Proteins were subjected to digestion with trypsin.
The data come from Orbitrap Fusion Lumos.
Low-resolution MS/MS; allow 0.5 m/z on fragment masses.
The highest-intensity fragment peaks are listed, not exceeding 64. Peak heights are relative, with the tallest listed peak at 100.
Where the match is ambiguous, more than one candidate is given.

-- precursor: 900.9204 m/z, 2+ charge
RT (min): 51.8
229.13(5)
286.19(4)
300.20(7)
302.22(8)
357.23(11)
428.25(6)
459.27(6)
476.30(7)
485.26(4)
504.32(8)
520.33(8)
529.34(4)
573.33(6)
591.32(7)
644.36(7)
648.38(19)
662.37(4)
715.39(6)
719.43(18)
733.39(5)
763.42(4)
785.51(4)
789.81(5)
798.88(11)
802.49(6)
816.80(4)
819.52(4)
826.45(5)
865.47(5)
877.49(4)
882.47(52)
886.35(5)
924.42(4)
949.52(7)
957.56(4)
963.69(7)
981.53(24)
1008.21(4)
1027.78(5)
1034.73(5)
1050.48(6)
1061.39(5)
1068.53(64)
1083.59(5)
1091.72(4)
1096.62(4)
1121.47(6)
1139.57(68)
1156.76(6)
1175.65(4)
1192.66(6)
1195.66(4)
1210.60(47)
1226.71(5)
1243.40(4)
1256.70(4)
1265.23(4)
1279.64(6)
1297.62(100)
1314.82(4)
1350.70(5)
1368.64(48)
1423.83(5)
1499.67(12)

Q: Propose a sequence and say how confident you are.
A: FGPMASAASVYAGAGGSGSR
Confidence: 99%

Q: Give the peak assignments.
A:
476.30,a5
504.32,b5
520.33,y6
644.36,b7-H2O
648.38,y8
662.37,b7
715.39,b8-H2O
719.43,y9
733.39,b8
798.88,y18++
802.49,b9-H2O
865.47,y10-NH3
882.47,y10
981.53,y11
1050.48,y12-H2O
1068.53,y12
1139.57,y13
1210.60,y14
1279.64,y15-H2O
1297.62,y15
1350.70,y16-H2O
1368.64,y16
1499.67,y17

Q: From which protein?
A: Keratin, type I cytoskeletal 18 (KRT18, A0A6J0SL64), residues 24 to 43.